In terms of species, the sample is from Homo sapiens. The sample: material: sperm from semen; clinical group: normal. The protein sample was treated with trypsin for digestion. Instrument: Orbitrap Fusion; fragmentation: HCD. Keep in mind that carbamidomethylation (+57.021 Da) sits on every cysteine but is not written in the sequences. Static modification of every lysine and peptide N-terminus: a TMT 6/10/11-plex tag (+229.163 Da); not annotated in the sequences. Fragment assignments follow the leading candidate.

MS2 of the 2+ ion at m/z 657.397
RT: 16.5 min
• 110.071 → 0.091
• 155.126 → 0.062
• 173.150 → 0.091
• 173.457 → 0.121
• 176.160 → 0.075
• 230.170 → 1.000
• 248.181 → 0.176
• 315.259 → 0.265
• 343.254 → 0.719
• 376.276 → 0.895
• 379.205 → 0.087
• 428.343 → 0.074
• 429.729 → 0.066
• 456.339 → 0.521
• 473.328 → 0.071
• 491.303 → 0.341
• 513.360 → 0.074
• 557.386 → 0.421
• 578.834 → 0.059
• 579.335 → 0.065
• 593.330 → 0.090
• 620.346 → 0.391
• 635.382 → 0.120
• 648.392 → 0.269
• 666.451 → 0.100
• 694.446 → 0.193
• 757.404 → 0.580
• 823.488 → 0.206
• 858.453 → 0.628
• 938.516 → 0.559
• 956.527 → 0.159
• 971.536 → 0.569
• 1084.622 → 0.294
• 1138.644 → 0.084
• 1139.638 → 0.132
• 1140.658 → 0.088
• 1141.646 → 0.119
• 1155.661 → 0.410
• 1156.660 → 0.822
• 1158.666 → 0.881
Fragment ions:
376.28 y1
491.30 y2
620.35 y3
757.40 y4
379.21 y4 2+
858.45 y5
429.73 y5 2+
971.54 y6
343.25 b1
456.34 b2
557.39 b3
694.45 b4
823.49 b5
938.52 b6
315.26 a1
428.34 a2
666.45 a4
648.39 precursor-H2O 2+
110.07 imm. H
230.17 whole tag
Possible identities:
* LLTHEDK: confident
Intensity explained: 67% | Bond coverage: 6 of 6 | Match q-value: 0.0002 | Protein's organism: Homo sapiens | Neutral mass: 1312.779 Da | Stretches of unproven order: none